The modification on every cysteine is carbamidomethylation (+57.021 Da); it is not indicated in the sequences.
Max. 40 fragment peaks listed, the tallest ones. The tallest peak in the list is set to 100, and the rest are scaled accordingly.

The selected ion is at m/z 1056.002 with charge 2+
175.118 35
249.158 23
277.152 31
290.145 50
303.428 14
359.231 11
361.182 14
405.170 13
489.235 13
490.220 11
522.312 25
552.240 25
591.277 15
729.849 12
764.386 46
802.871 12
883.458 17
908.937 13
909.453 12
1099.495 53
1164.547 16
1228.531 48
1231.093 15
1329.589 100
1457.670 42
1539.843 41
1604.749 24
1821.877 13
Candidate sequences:
1. LYETFKTEGYDVLFDDR: confident
Elemental formula: C97H139N21O32
Matched intensity: 75%
Bonds covered: 11 of 16
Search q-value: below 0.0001
Species: Bacillus atrophaeus
Precursor neutral mass: 2109.989 Da
Residues whose order the peaks leave open: L1-Y2, E3-T4, G9-D11, V12-L13
Peak assignments:
175.118 35 y1
249.158 23 a2
277.152 31 b2
290.145 50 y2
303.428 14 unknown
359.231 11 unknown
361.182 14 unknown
405.170 13 y3
489.235 13 b4-18
490.220 11 unknown
522.312 25 unknown
552.240 25 y4
591.277 15 unknown
729.849 12 unknown
764.386 46 y6
802.871 12 y13(2+)
883.458 17 b7
908.937 13 y15-18(2+)
909.453 12 unknown
1099.495 53 y9
1164.547 16 unknown
1228.531 48 y10
1231.093 15 unknown
1329.589 100 y11
1457.670 42 y12
1539.843 41 unknown
1604.749 24 y13
1821.877 13 b15

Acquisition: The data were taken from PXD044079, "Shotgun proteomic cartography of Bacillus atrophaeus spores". This sample is of Bacillus atrophaeus ATCC 9372 origin. Experimental condition: strain: ATCC 9372; material: spores; extract: SDS-PAGE single band, trypsin digest. Proteolysis was carried out with trypsin. For these measurements the instrument was Q Exactive HF.